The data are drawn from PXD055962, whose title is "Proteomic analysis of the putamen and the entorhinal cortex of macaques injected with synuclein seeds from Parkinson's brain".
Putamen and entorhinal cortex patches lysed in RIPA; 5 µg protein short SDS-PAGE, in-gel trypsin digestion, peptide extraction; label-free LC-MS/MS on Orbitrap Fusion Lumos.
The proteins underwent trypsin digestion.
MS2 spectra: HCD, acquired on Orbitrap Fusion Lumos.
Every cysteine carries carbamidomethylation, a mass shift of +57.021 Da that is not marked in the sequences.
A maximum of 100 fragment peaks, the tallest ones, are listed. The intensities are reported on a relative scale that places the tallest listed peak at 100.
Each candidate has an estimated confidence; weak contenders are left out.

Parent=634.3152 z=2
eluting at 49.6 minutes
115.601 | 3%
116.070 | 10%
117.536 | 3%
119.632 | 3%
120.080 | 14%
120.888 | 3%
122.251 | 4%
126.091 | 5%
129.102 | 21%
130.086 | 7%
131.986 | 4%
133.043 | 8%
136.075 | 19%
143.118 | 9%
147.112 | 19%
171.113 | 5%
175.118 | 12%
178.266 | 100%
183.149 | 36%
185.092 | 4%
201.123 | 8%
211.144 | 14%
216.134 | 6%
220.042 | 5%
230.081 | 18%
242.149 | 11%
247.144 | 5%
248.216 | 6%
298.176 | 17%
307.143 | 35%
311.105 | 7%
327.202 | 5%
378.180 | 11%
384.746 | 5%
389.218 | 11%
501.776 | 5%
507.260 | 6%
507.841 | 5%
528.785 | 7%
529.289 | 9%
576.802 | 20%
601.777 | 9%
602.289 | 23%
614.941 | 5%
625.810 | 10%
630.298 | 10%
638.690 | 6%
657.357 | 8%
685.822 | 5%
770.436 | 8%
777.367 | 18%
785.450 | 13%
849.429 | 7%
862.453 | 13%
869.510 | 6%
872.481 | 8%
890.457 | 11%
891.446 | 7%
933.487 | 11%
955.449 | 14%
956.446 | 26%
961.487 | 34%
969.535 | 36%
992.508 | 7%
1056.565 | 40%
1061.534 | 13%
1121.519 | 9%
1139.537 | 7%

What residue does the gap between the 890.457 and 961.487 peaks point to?
A residue mass of 71.037, that of alanine (A), matches the observed gap of 71.030.

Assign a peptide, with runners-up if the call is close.
DRFPNFLACK
Certainty: 99%

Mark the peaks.
120.080 -> F immonium, 129.102 -> y1-18, 130.086 -> y1-17, 133.043 -> C(cam) immonium, 147.112 -> y1, 307.143 -> y2, 378.180 -> y3, 576.802 -> y9(2+), 630.298 -> b5, 777.367 -> b6, 849.429 -> y7, 862.453 -> a7, 890.457 -> b7, 933.487 -> a8, 961.487 -> b8, 1121.519 -> b9

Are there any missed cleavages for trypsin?
1 left uncut: after R2.

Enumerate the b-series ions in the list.
b5, b6, b7, b8 and b9.

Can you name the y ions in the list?
y1, y2, y3, y7 and y9.

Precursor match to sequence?
Using the theoretical m/z of 634.3162, one obtains an error of -1.6 ppm.